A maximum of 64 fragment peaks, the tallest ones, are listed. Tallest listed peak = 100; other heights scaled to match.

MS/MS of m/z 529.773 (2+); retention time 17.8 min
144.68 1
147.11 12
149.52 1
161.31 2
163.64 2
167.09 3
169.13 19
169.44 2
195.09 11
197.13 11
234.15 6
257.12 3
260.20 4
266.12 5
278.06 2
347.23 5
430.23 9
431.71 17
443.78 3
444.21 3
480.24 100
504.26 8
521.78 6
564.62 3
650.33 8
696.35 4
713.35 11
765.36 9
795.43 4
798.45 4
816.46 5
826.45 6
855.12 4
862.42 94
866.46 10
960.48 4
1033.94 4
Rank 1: VPPDSTDSLK, near certain
Formula: C45H75N11O18 | Calculated mass: 1057.5292 Da | Matched intensity: 69% | Cleavages seen: 7 of 9 | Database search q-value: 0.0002 | Taxon: Arabidopsis thaliana
Fragment ions:
| m/z | ion |
|---|---|
| 480.24 | y9 2+ |
| 862.42 | y8 |
| 169.13 | a2 |
| 431.71 | y8 2+ |
| 147.11 | y1 |
| 197.13 | b2 |
| 765.36 | y7 |
| 650.33 | y6 |
| 347.23 | y3 |
| 260.20 | y2 |

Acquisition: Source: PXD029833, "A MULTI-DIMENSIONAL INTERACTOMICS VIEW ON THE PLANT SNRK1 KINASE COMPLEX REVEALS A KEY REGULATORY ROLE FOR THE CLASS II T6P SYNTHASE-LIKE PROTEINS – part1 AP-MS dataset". The sample material stems from Arabidopsis thaliana. The peptides come from proteins digested with trypsin.